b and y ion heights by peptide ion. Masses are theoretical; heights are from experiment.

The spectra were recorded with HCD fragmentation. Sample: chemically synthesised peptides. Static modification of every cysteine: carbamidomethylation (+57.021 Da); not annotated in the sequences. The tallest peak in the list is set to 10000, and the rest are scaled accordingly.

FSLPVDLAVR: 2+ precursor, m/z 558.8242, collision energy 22
peak 175.119 / 200 [y(1)]
peak 235.108 / 2100 [b(2)]
peak 274.187 / 100 [y(2)]
peak 345.224 / 300 [y(3)]
peak 348.192 / 1000 [b(3)]
peak 385.232 / 9502 [y(7)++]
peak 441.774 / 6099 [y(8)++]
peak 445.245 / 100 [b(4)]
peak 458.309 / 300 [y(4)]
peak 573.336 / 500 [y(5)]
peak 672.404 / 400 [y(6)]
peak 769.457 / 10000 [y(7)]
peak 882.541 / 700 [y(8)]
peak 969.573 / 400 [y(9)]

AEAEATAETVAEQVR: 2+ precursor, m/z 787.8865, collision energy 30
peak 175.119 / 2900 [y(1)]
peak 201.087 / 10000 [b(2)]
peak 272.124 / 6001 [b(3)]
peak 274.187 / 400 [y(2)]
peak 401.167 / 2400 [b(4)]
peak 402.246 / 1200 [y(3)]
peak 472.204 / 500 [b(5)]
peak 531.289 / 1300 [y(4)]
peak 573.251 / 1300 [b(6)]
peak 602.326 / 4800 [y(5)]
peak 644.289 / 600 [b(7)]
peak 701.394 / 1899 [y(6)]
peak 802.442 / 5400 [y(7)]
peak 931.484 / 6602 [y(8)]
peak 1002.521 / 6499 [y(9)]
peak 1103.569 / 5601 [y(10)]
peak 1174.606 / 3701 [y(11)]

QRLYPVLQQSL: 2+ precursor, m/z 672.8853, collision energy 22
peak 132.102 / 2300 [y(1)]
peak 219.134 / 3301 [y(2)]
peak 347.193 / 3999 [y(3)]
peak 398.251 / 1200 [b(3)]
peak 475.251 / 2900 [y(4)]
peak 499.793 / 4500 [b(8)++]
peak 561.314 / 9502 [b(4)]
peak 563.822 / 7500 [b(9)++]
peak 588.335 / 1899 [y(5)]
peak 607.338 / 9502 [b(10)++]
peak 757.436 / 6802 [b(6)]
peak 784.456 / 7402 [y(7)]
peak 870.520 / 10000 [b(7)]
peak 998.578 / 7300 [b(8)]
peak 1126.637 / 3501 [b(9)]

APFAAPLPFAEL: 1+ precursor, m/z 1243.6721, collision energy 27
peak 169.097 / 200 [b(2)]
peak 316.166 / 2900 [b(3)]
peak 332.182 / 300 [y(3)]
peak 387.203 / 3799 [b(4)]
peak 458.240 / 4199 [b(5)]
peak 555.293 / 1600 [b(6)]
peak 576.303 / 10000 [y(5)]
peak 668.377 / 6699 [b(7)]
peak 689.387 / 500 [y(6)]
peak 765.429 / 300 [b(8)]
peak 786.440 / 7500 [y(7)]
peak 857.477 / 1899 [y(8)]
peak 912.498 / 1100 [b(9)]
peak 928.514 / 400 [y(9)]
peak 983.535 / 1100 [b(10)]
peak 1075.582 / 100 [y(10)]
peak 1112.578 / 1700 [b(11)]
peak 1172.635 / 200 [y(11)]

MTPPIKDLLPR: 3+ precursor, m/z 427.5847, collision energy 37
peak 175.119 / 2500 [y(1)]
peak 233.095 / 1600 [b(2)]
peak 272.172 / 6499 [y(2)]
peak 371.235 / 2200 [y(6)++]
peak 385.256 / 2200 [y(3)]
peak 427.777 / 600 [y(7)++]
peak 476.303 / 3899 [y(8)++]
peak 498.340 / 8701 [y(4)]
peak 524.829 / 3701 [y(9)++]
peak 613.367 / 7598 [y(5)]
peak 741.462 / 10000 [y(6)]
peak 854.546 / 3899 [y(7)]
peak 951.599 / 8198 [y(8)]

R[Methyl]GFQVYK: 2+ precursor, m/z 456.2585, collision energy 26
peak 147.113 / 4099 [y(1)]
peak 252.140 / 1899 [b(4)++]
peak 301.674 / 400 [b(5)++]
peak 310.176 / 4700 [y(2)]
peak 375.214 / 200 [b(3)]
peak 409.245 / 400 [y(3)]
peak 503.272 / 4299 [b(4)]
peak 602.341 / 10000 [b(5)]
peak 765.404 / 5601 [b(6)]